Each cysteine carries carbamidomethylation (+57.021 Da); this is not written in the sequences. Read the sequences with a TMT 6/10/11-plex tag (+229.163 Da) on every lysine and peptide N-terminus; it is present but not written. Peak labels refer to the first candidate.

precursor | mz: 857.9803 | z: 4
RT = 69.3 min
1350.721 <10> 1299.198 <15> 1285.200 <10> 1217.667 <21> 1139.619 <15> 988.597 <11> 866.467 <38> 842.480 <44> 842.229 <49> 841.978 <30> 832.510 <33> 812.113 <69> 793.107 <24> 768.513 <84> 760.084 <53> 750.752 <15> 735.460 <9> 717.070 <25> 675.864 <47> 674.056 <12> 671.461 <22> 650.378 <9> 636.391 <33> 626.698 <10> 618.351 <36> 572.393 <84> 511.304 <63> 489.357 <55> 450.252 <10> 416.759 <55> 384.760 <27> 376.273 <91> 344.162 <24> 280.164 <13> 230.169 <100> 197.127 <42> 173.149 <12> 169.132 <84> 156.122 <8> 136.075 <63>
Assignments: 376.273 is y(1), 489.357 is y(2), 636.391 is y(3), 735.460 is y(4), 832.510 is y(5), 416.759 is y(5)^2+, 450.252 is b(2), 511.304 is b(5)^2+, 618.351 is b(7)^2+, 1350.721 is b(8), 675.864 is b(8)^2+, 626.698 is b(11)^3+, 650.378 is b(12)^3+, 674.056 is b(13)^3+, 717.070 is b(14)^3+, 1139.619 is b(15)^2+, 760.084 is b(15)^3+, 793.107 is b(16)^3+, 1217.667 is b(17)^2+, 812.113 is b(17)^3+, 1299.198 is b(18)^2+, 866.467 is b(18)^3+, 572.393 is y(3)-64, 671.461 is y(4)-64, 768.513 is y(5)-64, 384.760 is y(5)-64^2+, 988.597 is y(7)-64, 841.978 is precursor-64^4+, 169.132 is int PV-28, 197.127 is int PV, 344.162 is int PVM[+15.9949], 136.075 is immonium Y, 230.169 is intact tag, 842.229 is precursor-64^4+ 13C, 842.480 is precursor-64^4+ 13C2
Peptide: GYVKDVDDGLKAAEEVGYPVM[+15.9949]IK - firm, 99%
Chemical formula: C144[13C]16H258N30[15N]4O45S
Calculated mass: 3427.9084 Da
Precursor mass error: -4.8 ppm
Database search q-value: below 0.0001
Source protein: Acetyl-CoA carboxylase 1 (Acaca, Q5SWU9)
Position in protein: 288-310
Organism: Mus musculus
Stretches of unproven order: G1-Y2, V3-D5, V6-D7, G9-K11

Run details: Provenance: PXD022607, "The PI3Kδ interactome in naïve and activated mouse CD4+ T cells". The analysed material came from Mus musculus. The enzyme used for digestion was trypsin. Spectra from Q Exactive Plus, fragmentation method HCD.